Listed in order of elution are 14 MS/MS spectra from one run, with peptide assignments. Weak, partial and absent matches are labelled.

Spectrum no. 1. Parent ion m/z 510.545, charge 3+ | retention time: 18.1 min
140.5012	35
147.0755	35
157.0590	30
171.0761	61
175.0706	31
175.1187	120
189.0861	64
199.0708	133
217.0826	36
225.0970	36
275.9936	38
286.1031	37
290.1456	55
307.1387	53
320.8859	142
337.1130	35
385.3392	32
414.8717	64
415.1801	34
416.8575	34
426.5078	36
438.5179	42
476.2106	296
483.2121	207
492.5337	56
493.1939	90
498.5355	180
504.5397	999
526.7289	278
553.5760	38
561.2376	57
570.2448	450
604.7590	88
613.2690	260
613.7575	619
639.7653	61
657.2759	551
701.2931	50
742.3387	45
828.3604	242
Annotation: 175.1187: y1, 290.1456: y2, 476.2106: y4, 613.2690: y5, 307.1387: y5^2+, 828.3604: y7, 483.2121: y8^2+, 526.7289: y9^2+, 570.2448: y10^2+, 613.7575: y11^2+, 657.2759: y12^2+, 438.5179: y12^3+, 217.0826: b2, 561.2376: y10-H2O^2+, 604.7590: y11-H2O^2+, 199.0708: b2-H2O, 286.1031: b3-H2O, 189.0861: a2, 504.5397: p-H2O^3+, 147.0755: int(SS-CO), 157.0590: int(SS-H2O), 175.0706: int(SS), 225.0970: int(SH)
First choice: ESSSSSHSQHGEDR [0.99]
Chemical formula: C57H88N22O28
Monoisotopic mass: 1528.6138 Da
Bonds covered: 10 of 13

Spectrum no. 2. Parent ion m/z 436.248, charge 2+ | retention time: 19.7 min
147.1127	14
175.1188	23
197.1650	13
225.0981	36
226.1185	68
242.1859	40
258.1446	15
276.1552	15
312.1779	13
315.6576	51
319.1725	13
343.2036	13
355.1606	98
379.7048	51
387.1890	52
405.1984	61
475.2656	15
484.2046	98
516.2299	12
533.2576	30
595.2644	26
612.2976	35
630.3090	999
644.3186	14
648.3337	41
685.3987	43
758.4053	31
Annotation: 147.1127: y1, 276.1552: y2, 405.1984: y3, 533.2576: y4, 630.3090: y5, 315.6576: y5^2+, 758.4053: y6, 379.7048: y6^2+, 242.1859: b2, 258.1446: y2-H2O, 387.1890: y3-H2O, 516.2299: y4-NH3, 612.2976: y5-H2O, 226.1185: int(PQ), 355.1606: int(PQE), 484.2046: int(PQEE)
First choice: LKPQEEK [0.99]
Chemical formula: C38H66N10O13
Monoisotopic mass: 870.4811 Da
Bonds covered: 6 of 6

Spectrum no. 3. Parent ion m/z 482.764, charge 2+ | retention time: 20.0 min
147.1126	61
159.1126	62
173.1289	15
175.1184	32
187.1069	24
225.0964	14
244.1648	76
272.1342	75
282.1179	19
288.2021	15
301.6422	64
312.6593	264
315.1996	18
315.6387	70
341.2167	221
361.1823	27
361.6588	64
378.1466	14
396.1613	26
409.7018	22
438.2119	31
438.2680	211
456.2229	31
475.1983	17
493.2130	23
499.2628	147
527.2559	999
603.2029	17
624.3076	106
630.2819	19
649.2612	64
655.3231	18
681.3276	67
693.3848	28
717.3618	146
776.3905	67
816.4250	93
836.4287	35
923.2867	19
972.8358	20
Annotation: 147.1126: y1, 244.1648: y2, 341.2167: y3, 438.2680: y4, 693.3848: y7, 272.1342: b2, 456.2229: b4, 527.2559: b5, 624.3076: b6, 312.6593: b6^2+, 361.1823: b7^2+, 438.2119: b4-H2O, 499.2628: a5
First choice: RDPSAPPPK [0.99]
Chemical formula: C42H69N13O13
Monoisotopic mass: 963.5138 Da
Bonds covered: 6 of 8

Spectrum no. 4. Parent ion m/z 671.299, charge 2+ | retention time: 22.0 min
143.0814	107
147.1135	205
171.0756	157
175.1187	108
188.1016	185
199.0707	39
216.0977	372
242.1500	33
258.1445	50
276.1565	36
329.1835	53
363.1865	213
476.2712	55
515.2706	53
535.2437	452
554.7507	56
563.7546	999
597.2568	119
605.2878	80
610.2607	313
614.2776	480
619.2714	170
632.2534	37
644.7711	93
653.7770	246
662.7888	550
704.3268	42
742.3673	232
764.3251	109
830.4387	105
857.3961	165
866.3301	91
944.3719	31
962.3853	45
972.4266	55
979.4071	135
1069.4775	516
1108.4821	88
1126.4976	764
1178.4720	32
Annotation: 147.1135: y1, 276.1565: y2, 363.1865: y3, 476.2712: y4, 742.3673: y6, 857.3961: y7, 972.4266: y8, 1069.4775: y9, 535.2437: y9^2+, 1126.4976: y10, 563.7546: y10^2+, 614.2776: y11^2+, 216.0977: b2, 866.3301: b8, 979.4071: b9, 258.1445: y2-H2O, 1108.4821: y10-H2O, 554.7507: y10-H2O^2+, 199.0707: b2-NH3, 962.3853: b9-NH3, 1178.4720: b11-NH3, 188.1016: a2, 662.7888: p-NH3^2+
First choice: NTGPDDHEISEK [0.99]
Chemical formula: C54H84N16O24
Monoisotopic mass: 1340.5844 Da
Bonds covered: 10 of 11

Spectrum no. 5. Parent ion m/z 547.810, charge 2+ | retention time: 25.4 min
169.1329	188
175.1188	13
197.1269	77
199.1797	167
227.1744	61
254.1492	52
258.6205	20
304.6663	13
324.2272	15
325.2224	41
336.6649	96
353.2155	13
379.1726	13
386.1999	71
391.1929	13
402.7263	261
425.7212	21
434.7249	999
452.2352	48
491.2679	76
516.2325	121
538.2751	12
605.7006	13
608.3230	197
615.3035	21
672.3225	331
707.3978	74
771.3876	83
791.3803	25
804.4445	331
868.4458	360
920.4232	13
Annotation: 175.1188: y1, 379.1726: y3, 516.2325: y4, 615.3035: y5, 672.3225: y6, 336.6649: y6^2+, 771.3876: y7, 386.1999: y7^2+, 868.4458: y8, 434.7249: y8^2+, 491.2679: y9^2+, 227.1744: b2, 324.2272: b3, 452.2352: y4-CH4SO, 608.3230: y6-CH4SO, 304.6663: y6-CH4SO^2+, 707.3978: y7-CH4SO, 804.4445: y8-CH4SO, 402.7263: y8-CH4SO^2+, 199.1797: a2, 169.1329: int(PV-CO), 197.1269: int(PV), 254.1492: int(PVG), 353.2155: int(PVGV)
First choice: ILPVGVHM[Oxidation]GR [0.99]
Chemical formula: C48H83N15O12S
Monoisotopic mass: 1093.6066 Da
Bonds covered: 8 of 9

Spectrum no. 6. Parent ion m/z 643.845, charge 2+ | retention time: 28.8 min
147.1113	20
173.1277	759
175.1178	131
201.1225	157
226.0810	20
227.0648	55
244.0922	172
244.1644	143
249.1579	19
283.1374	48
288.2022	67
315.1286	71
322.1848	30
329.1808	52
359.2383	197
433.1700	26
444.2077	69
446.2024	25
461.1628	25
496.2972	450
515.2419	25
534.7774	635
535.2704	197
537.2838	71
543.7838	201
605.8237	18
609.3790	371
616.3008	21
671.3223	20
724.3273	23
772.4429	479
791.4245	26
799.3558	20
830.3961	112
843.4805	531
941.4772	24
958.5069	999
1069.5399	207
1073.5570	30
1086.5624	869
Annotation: 175.1178: y1, 288.2022: y2, 359.2383: y3, 496.2972: y4, 609.3790: y5, 772.4429: y6, 843.4805: y7, 958.5069: y8, 1086.5624: y9, 543.7838: y9^2+, 201.1225: b2, 329.1808: b3, 444.2077: b4, 515.2419: b5, 941.4772: y8-NH3, 1069.5399: y9-NH3, 534.7774: y9-H2O^2+, 535.2704: y9-NH3^2+, 173.1277: a2, 244.0922: int(QD), 315.1286: int(QDA), 322.1848: int(IHA)
First choice: SIQDAYIHAIR [0.99]
Chemical formula: C57H91N17O17
Monoisotopic mass: 1285.6779 Da
Bonds covered: 9 of 10

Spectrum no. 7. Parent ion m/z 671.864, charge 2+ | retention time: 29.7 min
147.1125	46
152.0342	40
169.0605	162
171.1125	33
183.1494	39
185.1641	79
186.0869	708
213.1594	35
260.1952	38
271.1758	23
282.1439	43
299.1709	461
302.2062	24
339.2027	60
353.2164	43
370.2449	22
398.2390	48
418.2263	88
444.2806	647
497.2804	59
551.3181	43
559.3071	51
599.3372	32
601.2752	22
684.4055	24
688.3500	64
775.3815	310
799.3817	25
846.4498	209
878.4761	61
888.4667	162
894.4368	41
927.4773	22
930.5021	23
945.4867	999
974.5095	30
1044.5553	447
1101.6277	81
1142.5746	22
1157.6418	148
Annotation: 147.1125: y1, 260.1952: y2, 444.2806: y4, 559.3071: y5, 688.3500: y6, 775.3815: y7, 888.4667: y8, 945.4867: y9, 1044.5553: y10, 1157.6418: y11, 186.0869: b2, 299.1709: b3, 398.2390: b4, 927.4773: y9-H2O, 169.0605: b2-NH3, 282.1439: b3-NH3, 551.3181: b6-NH3, 271.1758: a3, 370.2449: a4, 171.1125: int(GL), 185.1641: int(LV-CO), 213.1594: int(LV)
First choice: GQLVGLSEDPSIK [0.99]
Chemical formula: C58H99N15O21
Monoisotopic mass: 1341.7140 Da
Bonds covered: 10 of 12

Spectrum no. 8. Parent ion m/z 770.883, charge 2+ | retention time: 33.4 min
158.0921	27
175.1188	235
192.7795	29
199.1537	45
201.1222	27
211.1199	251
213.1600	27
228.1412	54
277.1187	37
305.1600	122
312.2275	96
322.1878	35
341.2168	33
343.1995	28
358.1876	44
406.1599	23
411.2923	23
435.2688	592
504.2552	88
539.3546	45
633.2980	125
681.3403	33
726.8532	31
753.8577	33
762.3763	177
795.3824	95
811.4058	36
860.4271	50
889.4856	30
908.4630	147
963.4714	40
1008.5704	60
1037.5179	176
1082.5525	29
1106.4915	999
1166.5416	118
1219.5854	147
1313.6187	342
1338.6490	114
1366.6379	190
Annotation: 175.1188: y1, 322.1878: y2, 435.2688: y3, 681.3403: y5, 795.3824: y6, 908.4630: y7, 1037.5179: y8, 1166.5416: y9, 1313.6187: y10, 228.1412: b2, 504.2552: b4, 633.2980: b5, 860.4271: b7, 1106.4915: b9, 1219.5854: b10, 1366.6379: b11, 158.0921: y1-NH3, 305.1600: y2-NH3, 726.8532: y11-NH3^2+, 211.1199: b2-NH3, 358.1876: b3-NH3, 1338.6490: a11, 762.3763: p-NH3^2+, 277.1187: int(FE), 406.1599: int(FEE)
First choice: ARFEELNMDLFR [0.99]
Chemical formula: C68H105N19O20S
Monoisotopic mass: 1539.7504 Da
Bonds covered: 9 of 11

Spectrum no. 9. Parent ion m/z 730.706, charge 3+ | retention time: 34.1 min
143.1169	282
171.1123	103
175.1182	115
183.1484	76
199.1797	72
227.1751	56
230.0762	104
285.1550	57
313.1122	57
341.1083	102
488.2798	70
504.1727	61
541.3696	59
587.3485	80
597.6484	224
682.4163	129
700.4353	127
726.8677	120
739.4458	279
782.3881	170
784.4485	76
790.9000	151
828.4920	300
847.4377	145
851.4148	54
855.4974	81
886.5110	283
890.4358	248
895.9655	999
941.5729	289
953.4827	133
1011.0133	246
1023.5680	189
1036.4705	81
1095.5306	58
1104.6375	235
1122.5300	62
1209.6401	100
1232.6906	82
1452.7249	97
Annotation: 175.1182: y1, 682.4163: y6, 739.4458: y7, 886.5110: y8, 1023.5680: y9, 1209.6401: y10, 1452.7249: y12, 726.8677: y12^2+, 790.9000: y13^2+, 847.4377: y14^2+, 895.9655: y15^2+, 953.4827: y16^2+, 171.1123: b2, 285.1550: b3, 782.3881: y13-NH3^2+, 143.1169: a2, 199.1797: int(LI-CO), 227.1751: int(LI), 230.0762: int(ND)
First choice: GINDPLQNEWHFGPSPLIR [0.99]
Chemical formula: C100H148N28O28
Monoisotopic mass: 2189.1018 Da
Bonds covered: 12 of 18
Protein match: Chaperone DnaJ-domain superfamily protein (DJC72, Q8L763)
Protein's organism: Arabidopsis thaliana

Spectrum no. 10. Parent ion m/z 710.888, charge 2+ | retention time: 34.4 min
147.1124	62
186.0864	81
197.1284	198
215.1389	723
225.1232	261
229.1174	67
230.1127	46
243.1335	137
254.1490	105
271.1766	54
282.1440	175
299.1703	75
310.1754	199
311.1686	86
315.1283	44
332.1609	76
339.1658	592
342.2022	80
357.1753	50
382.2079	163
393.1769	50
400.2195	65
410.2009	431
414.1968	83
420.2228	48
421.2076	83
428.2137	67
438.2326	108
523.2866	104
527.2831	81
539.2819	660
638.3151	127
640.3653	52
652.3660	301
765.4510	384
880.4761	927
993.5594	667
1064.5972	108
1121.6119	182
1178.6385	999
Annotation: 147.1124: y1, 310.1754: y2, 438.2326: y3, 539.2819: y4, 652.3660: y5, 765.4510: y6, 880.4761: y7, 993.5594: y8, 1064.5972: y9, 1121.6119: y10, 1178.6385: y11, 243.1335: b2, 357.1753: b4, 428.2137: b5, 420.2228: y3-H2O, 421.2076: y3-NH3, 225.1232: b2-H2O, 282.1440: b3-H2O, 339.1658: b4-H2O, 410.2009: b5-H2O, 523.2866: b6-H2O, 638.3151: b7-H2O, 215.1389: a2, 400.2195: a5, 186.0864: int(GGA), 229.1174: int(LD), 230.1127: int(TQ), 299.1703: int(LGGA), 342.2022: int(LDL), 393.1769: int(TQY)
First choice: ELGGALDLITQYK [0.50]; else ELGGALDLLTQYK [0.50]
The sequence fits with Ile and with Leu.

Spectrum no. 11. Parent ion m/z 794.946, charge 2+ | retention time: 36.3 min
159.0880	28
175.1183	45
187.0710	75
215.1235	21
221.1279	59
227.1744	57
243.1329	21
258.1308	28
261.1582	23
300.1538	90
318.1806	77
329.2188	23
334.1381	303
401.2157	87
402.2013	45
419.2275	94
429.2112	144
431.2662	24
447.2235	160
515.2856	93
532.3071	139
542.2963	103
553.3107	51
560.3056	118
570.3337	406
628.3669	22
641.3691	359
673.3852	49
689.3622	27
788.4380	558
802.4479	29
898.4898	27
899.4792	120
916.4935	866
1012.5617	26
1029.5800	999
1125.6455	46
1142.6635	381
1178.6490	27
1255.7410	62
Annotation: 175.1183: y1, 570.3337: y6, 641.3691: y7, 788.4380: y8, 916.4935: y9, 1029.5800: y10, 1142.6635: y11, 1255.7410: y12, 187.0710: b2, 334.1381: b3, 447.2235: b4, 560.3056: b5, 673.3852: b6, 553.3107: y6-NH3, 1012.5617: y10-NH3, 1125.6455: y11-NH3, 429.2112: b4-H2O, 542.2963: b5-H2O, 419.2275: a4, 532.3071: a5, 227.1744: int(LL), 261.1582: int(FL), 318.1806: int(GFL), 431.2662: int(GFLL)
First choice: EGFLLLQFAPAAGVR [0.99]
Chemical formula: C75H117N19O19
Monoisotopic mass: 1587.8773 Da
Bonds covered: 9 of 14
Protein match: Single-stranded DNA-binding protein WHY3, chloroplastic (WHY3, Q66GR6)
Protein's organism: Arabidopsis thaliana

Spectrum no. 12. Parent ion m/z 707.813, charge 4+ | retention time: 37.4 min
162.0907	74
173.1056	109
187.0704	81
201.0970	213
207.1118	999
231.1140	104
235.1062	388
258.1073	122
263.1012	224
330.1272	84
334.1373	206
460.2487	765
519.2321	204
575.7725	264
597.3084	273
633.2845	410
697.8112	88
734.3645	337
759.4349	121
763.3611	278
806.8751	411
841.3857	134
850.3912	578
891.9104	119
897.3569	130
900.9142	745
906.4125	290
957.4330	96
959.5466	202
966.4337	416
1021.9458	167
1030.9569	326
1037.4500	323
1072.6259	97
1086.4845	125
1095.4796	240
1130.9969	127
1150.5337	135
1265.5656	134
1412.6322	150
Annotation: 460.2487: y4, 597.3084: y5, 734.3645: y6, 906.4125: y8, 1037.4500: y9, 519.2321: y9^2+, 1150.5337: y10, 575.7725: y10^2+, 1265.5656: y11, 633.2845: y11^2+, 1412.6322: y12, 763.3611: y13^2+, 806.8751: y14^2+, 850.3912: y15^2+, 900.9142: y16^2+, 966.4337: y17^2+, 1030.9569: y18^2+, 1095.4796: y19^2+, 1130.9969: y20^2+, 235.1062: b2, 897.3569: b8, 697.8112: y12-H2O^2+, 841.3857: y15-H2O^2+, 891.9104: y16-H2O^2+, 957.4330: y17-H2O^2+, 1021.9458: y18-H2O^2+, 207.1118: a2, 187.0704: int(DA), 258.1073: int(DAA), 263.1012: int(FD), 330.1272: int(AEE), 334.1373: int(FDA)
First choice: SFFDAAEEMTSSLFDIMGDHHPSTR [0.99]
Chemical formula: C122H178N32O42S2
Monoisotopic mass: 2827.2218 Da
Bonds covered: 17 of 24

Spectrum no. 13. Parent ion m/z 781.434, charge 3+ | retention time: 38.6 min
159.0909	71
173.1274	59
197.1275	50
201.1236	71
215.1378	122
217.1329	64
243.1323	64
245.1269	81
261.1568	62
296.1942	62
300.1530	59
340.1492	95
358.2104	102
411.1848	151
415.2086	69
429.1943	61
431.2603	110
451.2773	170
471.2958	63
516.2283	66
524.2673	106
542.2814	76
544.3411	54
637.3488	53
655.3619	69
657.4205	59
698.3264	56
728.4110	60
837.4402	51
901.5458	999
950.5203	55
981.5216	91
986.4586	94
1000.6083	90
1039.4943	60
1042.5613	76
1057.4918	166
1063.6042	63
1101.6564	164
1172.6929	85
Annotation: 261.1568: y2, 431.2603: y4, 544.3411: y5, 657.4205: y6, 901.5458: y8, 451.2773: y8^2+, 1000.6083: y9, 1101.6564: y10, 1172.6929: y11, 243.1323: b2, 429.1943: b4, 542.2814: b5, 655.3619: b6, 986.4586: b9, 1057.4918: b10, 340.1492: b3-H2O, 411.1848: b4-H2O, 524.2673: b5-H2O, 637.3488: b6-H2O, 1039.4943: b10-H2O, 215.1378: a2, 173.1274: int(LS-CO), 197.1275: int(VP), 201.1236: int(LS), 217.1329: int(PF-CO), 245.1269: int(PF), 300.1530: int(LDA), 358.2104: int(PFL), 471.2958: int(PFLI)
First choice: ELDALLSDEALATVPFLILGNK [0.99]
Chemical formula: C107H176N24O34
Monoisotopic mass: 2341.2781 Da
Bonds covered: 14 of 21

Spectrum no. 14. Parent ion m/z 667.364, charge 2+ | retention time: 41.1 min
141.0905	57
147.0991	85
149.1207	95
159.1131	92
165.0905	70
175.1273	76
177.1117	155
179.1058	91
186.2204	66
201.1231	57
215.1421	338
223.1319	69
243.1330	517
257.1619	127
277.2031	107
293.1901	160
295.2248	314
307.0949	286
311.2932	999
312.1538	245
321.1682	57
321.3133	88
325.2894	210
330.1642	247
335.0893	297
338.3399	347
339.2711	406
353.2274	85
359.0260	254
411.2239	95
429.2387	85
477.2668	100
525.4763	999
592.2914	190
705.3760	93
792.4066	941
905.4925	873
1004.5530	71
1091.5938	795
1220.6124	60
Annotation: 477.2668: y5, 592.2914: y6, 705.3760: y7, 792.4066: y8, 905.4925: y9, 1004.5530: y10, 1091.5938: y11, 243.1330: b2, 330.1642: b3, 429.2387: b4, 201.1231: y2-NH3, 312.1538: b3-H2O, 411.2239: b4-H2O, 215.1421: a2
First choice: LESVLSLDSTAAK [0.99]
Chemical formula: C57H100N14O22
Monoisotopic mass: 1332.7137 Da
Bonds covered: 7 of 12

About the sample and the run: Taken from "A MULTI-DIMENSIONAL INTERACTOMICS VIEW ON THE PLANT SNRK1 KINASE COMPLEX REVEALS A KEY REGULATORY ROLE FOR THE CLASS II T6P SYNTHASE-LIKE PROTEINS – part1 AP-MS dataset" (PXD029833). Sample source (organism): Arabidopsis thaliana. The study maps the protein interaction landscape of the plant SnRK1 kinase complex in Arabidopsis. This part holds affinity purification–mass spectrometry runs of GSrhino-tagged SnRK1 subunits and interactors, expressed in cell cultures or seedlings, with some experiments using DSP cross-linking or digitonin. Proteolysis: trypsin.